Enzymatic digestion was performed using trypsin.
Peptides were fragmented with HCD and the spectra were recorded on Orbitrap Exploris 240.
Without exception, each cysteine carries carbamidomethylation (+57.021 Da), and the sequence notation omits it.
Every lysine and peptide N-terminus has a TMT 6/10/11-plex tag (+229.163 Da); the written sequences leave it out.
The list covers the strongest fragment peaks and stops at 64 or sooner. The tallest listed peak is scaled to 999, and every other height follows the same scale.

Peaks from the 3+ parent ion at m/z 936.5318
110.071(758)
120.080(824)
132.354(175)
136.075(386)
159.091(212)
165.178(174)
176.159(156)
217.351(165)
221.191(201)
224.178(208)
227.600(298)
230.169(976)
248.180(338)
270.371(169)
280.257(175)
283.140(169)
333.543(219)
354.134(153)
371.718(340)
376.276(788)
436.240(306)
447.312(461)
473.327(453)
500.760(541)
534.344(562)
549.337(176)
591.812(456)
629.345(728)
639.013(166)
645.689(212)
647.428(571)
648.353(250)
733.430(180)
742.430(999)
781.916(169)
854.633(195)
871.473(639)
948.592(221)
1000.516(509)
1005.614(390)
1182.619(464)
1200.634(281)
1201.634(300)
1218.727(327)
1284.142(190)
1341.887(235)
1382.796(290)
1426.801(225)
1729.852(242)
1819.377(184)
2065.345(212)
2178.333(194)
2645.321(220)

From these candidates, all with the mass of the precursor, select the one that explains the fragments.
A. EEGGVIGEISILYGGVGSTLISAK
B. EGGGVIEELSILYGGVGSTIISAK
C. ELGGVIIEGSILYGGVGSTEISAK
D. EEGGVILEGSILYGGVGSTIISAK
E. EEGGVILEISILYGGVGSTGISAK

Answer: B, EGGGVIEELSILYGGVGSTIISAK. For the b and y ions, the match counts are 11 for A, 13 for B, 4 for C, 9 for D and 4 for E.

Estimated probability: 0.99
Peaks accounted for: y(1) at 376.28 | y(2) at 447.31 | y(3) at 534.34 | y(4) at 647.43 | y(7) at 948.59 | y(8) at 1005.61 | y(11) at 1218.73 | b(5) at 629.35 | b(6) at 742.43 | b(7) at 871.47 | b(8) at 1000.52 | b(10) at 1200.63 | b(12) at 1426.80 | b(10)-18 at 1182.62 | immonium Y at 136.08 | intact tag at 230.17 | b(10) iso1 at 1201.63